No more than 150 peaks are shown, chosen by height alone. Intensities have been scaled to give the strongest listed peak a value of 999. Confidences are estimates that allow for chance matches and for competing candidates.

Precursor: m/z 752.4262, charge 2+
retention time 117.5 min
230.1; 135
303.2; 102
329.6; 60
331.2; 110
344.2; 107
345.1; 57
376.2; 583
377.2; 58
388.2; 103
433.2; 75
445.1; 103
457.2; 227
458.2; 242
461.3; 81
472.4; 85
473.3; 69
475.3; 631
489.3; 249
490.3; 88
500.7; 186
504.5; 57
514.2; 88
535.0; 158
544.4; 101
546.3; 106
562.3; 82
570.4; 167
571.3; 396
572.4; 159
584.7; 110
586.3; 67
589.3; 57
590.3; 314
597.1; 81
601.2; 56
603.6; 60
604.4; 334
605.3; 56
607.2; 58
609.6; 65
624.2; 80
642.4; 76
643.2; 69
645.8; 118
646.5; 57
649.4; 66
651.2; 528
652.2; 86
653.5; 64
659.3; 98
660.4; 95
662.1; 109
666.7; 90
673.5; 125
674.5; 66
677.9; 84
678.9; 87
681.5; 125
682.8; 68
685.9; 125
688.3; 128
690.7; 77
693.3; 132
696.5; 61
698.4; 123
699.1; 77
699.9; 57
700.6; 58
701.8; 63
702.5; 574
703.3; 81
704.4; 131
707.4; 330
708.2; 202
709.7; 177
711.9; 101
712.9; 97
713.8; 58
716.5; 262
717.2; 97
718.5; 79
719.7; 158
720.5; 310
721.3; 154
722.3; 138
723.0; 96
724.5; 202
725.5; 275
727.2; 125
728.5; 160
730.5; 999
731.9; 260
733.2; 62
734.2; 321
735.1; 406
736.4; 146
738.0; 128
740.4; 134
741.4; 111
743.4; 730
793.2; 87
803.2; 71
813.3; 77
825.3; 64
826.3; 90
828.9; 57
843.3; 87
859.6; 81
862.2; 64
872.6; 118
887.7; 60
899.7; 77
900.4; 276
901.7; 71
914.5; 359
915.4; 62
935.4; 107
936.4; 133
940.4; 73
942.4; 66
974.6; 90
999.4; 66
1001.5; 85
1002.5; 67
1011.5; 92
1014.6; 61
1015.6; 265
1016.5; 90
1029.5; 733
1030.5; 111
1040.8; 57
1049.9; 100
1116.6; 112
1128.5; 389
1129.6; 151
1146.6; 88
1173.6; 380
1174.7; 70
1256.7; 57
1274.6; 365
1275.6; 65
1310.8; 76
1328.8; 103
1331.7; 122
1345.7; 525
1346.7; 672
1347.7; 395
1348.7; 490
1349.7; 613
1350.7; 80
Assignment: [+229.1629]-TGTTYFEVK[+229.1629]
Estimated confidence: 0.99
Modifications: a TMT 6/10/11-plex tag on the N-terminus and a TMT 6/10/11-plex tag on K9; Chemical formula: C64[13C]8H112N12[15N]2O20; Calculated mass: 1502.8386 Da; Bond coverage: 7 of 8; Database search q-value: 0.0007; From protein: Expressed sequence AI182371 (AI182371, A2AS37); Residues: 220-228; Order not fixed by the main ion series: Y5-F6
Fragment matches:
- 376.2: y1
- 475.3: y2
- 604.4: y3
- 914.5: y5
- 1015.6: y6
- 1116.6: y7
- 1173.6: y8
- 331.2: b1
- 388.2: b2
- 489.3: b3
- 590.3: b4
- 900.4: b6
- 1029.5: b7
- 1128.5: b8
- 586.3: y3-H2O
- 1011.5: b7-H2O
- 303.2: a1
- 461.3: a3
- 458.2: y2-NH3 or y5^2+
- 743.4: p-H2O^2+
- 377.2: y1 M+1
- 490.3: b3 M+1
- 605.3: y3 M+1
- 915.4: y5 M+1
- 1016.5: y6 M+1
- 1030.5: b7 M+1
- 1129.6: b8 M+1
- 1174.7: y8 M+1

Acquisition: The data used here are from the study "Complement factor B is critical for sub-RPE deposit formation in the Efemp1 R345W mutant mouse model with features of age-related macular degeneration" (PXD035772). The specimen is from Mus musculus. The peptides result from digestion with trypsin. MS/MS on Orbitrap Fusion Lumos, fragmentation by CID. Fragment masses are of low resolution, good to about 0.5 m/z.